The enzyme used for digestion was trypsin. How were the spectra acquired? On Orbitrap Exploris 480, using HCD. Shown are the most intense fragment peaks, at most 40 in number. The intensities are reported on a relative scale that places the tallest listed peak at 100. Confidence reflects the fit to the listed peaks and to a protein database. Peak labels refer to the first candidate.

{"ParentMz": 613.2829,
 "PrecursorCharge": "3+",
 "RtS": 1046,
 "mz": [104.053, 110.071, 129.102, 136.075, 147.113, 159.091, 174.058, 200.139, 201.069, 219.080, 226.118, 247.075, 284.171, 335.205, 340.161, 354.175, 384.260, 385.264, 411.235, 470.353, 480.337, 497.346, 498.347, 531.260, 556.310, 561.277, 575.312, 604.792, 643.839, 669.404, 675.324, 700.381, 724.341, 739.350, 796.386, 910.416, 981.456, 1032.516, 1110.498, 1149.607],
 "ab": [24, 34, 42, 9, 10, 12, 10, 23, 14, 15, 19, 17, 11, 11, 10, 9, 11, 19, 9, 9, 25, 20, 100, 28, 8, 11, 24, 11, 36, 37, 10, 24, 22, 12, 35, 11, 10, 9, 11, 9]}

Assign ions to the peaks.
147.113 y1 +K | 284.171 y2 +H | 561.277 y4 +NY | 724.341 y5 +Y | 910.416 y6 +W | 981.456 y7 +A | 1110.498 y8 +E | 796.386 y12 2+ | 531.260 y12 3+ | 247.075 b2 +MD | 129.102 y1-H2O | 739.350 y11-NH3 2+ | 219.080 a2 | 354.175 PQQ internal | 104.053 imm(M) | 110.071 imm(H) | 136.075 imm(Y) | 159.091 imm(W)

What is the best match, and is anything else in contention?
MDPQQKEAWYNYHK
Confidence in the match: 99%